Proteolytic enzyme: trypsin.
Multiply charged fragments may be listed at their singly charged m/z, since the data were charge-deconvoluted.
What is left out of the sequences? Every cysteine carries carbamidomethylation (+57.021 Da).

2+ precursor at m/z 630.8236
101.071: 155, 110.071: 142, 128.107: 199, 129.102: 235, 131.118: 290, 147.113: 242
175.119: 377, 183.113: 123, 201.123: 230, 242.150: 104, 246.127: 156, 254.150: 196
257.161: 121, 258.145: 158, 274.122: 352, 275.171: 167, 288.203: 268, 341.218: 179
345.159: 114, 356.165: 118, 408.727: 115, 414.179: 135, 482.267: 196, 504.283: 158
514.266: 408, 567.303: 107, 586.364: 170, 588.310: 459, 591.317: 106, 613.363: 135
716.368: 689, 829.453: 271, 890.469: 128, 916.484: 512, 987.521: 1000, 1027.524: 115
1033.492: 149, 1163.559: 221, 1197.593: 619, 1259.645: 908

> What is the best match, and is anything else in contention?
LCASIQGTSPAR [99%]

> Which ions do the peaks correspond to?
m/z 101.071: Q immonium
m/z 175.119: y1
m/z 183.113: internal-SI-H2O
m/z 201.123: internal-SI
m/z 242.150: internal-IQ
m/z 246.127: a2
m/z 274.122: b2
m/z 345.159: b3
m/z 414.179: b4-H2O
m/z 514.266: y5-NH3
m/z 588.310: y6
m/z 716.368: y7
m/z 829.453: y8
m/z 916.484: y9
m/z 987.521: y10

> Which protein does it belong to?
DNA polymerase (LOC104212995, A0A1U7VFP5, Nicotiana sylvestris), residues 1281 to 1292 (not unique: other genes encoding it, 1).

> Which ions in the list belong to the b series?
b2 and b3.

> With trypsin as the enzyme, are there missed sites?
Count: 0.